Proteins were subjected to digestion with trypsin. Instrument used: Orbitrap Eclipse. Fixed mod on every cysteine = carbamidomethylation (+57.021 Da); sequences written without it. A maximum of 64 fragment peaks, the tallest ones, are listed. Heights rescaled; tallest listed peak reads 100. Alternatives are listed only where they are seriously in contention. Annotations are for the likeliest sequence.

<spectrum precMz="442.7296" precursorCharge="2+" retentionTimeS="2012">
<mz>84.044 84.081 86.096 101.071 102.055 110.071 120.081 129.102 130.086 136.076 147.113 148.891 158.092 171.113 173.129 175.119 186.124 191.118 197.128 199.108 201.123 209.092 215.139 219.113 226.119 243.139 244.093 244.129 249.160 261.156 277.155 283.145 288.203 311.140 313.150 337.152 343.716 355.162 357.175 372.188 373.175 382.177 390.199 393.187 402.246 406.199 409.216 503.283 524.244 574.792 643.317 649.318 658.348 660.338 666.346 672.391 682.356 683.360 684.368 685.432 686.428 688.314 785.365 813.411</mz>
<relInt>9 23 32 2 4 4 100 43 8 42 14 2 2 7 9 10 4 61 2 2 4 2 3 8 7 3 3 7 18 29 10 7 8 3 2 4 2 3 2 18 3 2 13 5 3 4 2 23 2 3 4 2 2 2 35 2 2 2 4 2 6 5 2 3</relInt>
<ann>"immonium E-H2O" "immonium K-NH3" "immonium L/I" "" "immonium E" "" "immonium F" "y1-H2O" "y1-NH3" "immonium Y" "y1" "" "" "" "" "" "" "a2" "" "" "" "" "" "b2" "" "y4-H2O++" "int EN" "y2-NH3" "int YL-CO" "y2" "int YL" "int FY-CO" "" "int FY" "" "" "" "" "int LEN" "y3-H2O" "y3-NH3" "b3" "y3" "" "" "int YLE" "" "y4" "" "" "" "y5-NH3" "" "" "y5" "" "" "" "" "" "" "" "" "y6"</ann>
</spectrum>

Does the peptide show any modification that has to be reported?
No, nothing to report.

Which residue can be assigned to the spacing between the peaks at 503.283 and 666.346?
The observed gap, 163.063, agrees with the residue mass of tyrosine (Y), 163.063.

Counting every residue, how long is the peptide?
Peptide length = 7 residues.

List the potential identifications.
AFYLENK, 99%

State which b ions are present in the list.
b2 and b3.

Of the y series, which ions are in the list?
y1, y2, y3, y4, y5 and y6.

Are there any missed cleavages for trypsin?
No missed sites.

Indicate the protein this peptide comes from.
Vacuolar protein sorting-associated protein 13 VPS13 adaptor binding domain-containing protein (KIW84_042736, A0A9D4XGB1, Pisum sativum), residues 1630 to 1636.